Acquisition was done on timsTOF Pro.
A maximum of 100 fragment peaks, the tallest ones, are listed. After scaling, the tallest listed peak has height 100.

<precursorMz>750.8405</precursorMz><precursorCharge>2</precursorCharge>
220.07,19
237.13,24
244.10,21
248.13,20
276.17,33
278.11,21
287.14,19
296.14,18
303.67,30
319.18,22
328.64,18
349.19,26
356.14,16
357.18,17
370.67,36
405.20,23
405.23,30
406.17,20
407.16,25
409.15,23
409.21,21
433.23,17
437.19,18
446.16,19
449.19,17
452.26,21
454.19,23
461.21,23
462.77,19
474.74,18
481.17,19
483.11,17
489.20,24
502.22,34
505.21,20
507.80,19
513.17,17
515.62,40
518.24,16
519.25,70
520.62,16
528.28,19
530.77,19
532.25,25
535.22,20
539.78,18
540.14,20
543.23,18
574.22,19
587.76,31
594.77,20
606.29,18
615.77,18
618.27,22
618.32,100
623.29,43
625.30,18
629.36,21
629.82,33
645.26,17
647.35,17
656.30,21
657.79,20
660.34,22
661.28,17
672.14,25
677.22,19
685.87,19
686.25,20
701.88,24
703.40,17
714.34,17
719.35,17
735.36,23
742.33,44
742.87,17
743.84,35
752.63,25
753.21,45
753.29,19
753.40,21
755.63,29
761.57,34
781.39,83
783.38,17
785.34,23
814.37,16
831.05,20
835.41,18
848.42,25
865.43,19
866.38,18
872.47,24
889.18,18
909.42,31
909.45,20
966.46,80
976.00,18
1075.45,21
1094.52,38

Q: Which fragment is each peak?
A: y(4) = 519.25 | y(5) +V = 618.32 | y(6) +Y = 781.39 | y(7) +Q = 909.45 | y(8) +G = 966.46 | y(9) +Q = 1094.52 | b(3) +(ac)-SYN = 407.16 | b(4) +Q = 535.22 | y(4)-17 = 502.22 | b(5)-18 = 574.22 | parent-17^2+ = 742.33

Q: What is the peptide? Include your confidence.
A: (ac)-SYNQGQYVDQTR, almost certain